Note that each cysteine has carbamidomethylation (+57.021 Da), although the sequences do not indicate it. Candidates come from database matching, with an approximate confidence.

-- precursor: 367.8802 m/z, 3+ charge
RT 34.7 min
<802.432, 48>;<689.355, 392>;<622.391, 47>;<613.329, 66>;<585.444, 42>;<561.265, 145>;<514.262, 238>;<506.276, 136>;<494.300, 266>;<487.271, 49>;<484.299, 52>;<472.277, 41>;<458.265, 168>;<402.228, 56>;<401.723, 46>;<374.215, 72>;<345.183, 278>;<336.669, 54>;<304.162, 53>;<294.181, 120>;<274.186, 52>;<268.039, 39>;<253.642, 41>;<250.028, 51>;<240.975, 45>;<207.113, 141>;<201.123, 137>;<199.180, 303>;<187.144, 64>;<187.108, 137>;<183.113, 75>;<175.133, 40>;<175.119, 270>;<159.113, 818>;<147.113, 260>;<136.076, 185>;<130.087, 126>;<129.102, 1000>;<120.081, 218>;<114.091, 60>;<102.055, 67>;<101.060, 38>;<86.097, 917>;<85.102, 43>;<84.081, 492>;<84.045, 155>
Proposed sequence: SVLIKQEER
Confidence in the match: 99%
Mods: none
Elemental formula: C47H84N14O16
Theoretical neutral mass: 1100.6190 Da
Mass error: -0.2 ppm
Bonds covered: 6 of 8
Stretches of unproven order: S1-V2, Q6-E7
Peaks accounted for: 84.045 -> imm. E-H2O; 84.081 -> imm. K-NH3; 86.097 -> imm. L/I; 102.055 -> imm. E; 159.113 -> a2; 175.119 -> y1; 187.108 -> b2; 304.162 -> y2; 336.669 -> y5-NH3^2; 345.183 -> y5^2; 401.723 -> y6^2; 458.265 -> y7^2; 561.265 -> y4; 689.355 -> y5; 802.432 -> y6

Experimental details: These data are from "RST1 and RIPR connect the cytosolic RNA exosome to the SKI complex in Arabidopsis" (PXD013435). The sample under study is from Arabidopsis thaliana. Conditions of this sample: strain: Col-0; material: flower buds. Enzyme used for proteolysis: trypsin. These spectra were measured on Q Exactive.